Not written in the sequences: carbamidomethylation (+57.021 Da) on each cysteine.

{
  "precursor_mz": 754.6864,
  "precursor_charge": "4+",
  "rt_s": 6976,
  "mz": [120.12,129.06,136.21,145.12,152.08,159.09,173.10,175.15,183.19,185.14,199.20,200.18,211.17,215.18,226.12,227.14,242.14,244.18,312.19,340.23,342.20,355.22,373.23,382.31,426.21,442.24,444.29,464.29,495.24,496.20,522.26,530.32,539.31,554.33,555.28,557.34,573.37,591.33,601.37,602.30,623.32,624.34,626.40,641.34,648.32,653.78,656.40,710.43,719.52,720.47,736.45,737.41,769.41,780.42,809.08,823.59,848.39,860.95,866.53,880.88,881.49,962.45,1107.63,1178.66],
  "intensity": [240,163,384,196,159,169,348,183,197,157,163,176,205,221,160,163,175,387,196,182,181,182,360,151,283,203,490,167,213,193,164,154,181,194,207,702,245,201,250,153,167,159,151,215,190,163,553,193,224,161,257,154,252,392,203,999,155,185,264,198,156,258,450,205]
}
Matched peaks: [(175.15, "y1 +R"), (373.23, "y3 +PT"), (444.29, "y4 +A"), (557.34, "y5 +L"), (656.40, "y6 +V"), (769.41, "y7 +L"), (1107.63, "y10 +PQI"), (554.33, "y10++"), (1178.66, "y11 +A"), (710.43, "y13++ +LK"), (823.59, "y15++ +PE"), (880.88, "y16++ +D"), (173.10, "b2 +TA"), (244.18, "b3 +A"), (591.33, "b6 +FSL"), (355.22, "y3-H2O"), (426.21, "y4-H2O"), (539.31, "y5-H2O"), (226.12, "b3-H2O"), (573.37, "b6-H2O"), (145.12, "a2"), (120.12, "imm F")]
What it could be:
1) TAAFSLPLLNNLDPELKAPQILVLAPTR, 99%
Precursor mass error: -0.1 ppm
Matched intensity: 47%
Bonds covered: 14 of 27
Precursor neutral mass: 3014.716 Da
Order not fixed by the main ion series: T1-A2, F4-L6, P7-L12, P14-E15, L16-K17, P19-I21, P26-T27

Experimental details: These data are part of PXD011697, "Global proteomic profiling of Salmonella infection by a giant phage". This one is from Salmonella phage SPN3US. Sample details: material: cells; medium: M9CA medium with glucose. The proteins had been digested by trypsin. The mass spectrometer was Orbitrap Fusion Lumos. Fragment masses are of low resolution, good to about 0.5 m/z.